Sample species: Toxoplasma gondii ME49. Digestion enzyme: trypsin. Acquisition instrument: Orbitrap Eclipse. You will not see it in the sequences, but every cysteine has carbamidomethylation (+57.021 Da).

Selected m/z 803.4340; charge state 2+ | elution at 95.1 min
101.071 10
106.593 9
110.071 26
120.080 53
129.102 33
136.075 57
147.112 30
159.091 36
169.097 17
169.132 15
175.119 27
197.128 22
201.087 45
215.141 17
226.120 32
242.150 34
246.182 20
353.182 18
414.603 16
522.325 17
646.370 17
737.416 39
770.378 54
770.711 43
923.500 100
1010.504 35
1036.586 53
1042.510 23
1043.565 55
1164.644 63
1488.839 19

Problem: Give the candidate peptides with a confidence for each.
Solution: AELQQLWSQLYVK (near certain)

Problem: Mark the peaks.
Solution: 923.500 -> y7; 1164.644 -> y9; 136.075 -> imm(Y); 1036.586 -> y8; 201.087 -> b2; 737.416 -> y6; 159.091 -> imm(W); 242.150 -> int(LQ); 129.102 -> y1-18; 147.112 -> y1; 246.182 -> y2; 522.325 -> y4; 101.071 -> imm(Q)

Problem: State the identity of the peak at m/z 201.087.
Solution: It is b2 at m/z 201.087: the first 2 residues (AE), charge 1+.

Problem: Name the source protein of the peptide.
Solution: histone acetyltransferase (HAT1, A0A125YLW9), residues 705 to 717.

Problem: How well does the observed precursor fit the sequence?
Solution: That is an error of -1.7 ppm, since the calculated m/z is 803.4354.

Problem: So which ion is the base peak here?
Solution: The peak at m/z 923.500 is assigned to y7, which represents the last 7 residues (WSQLYVK), charge 1+.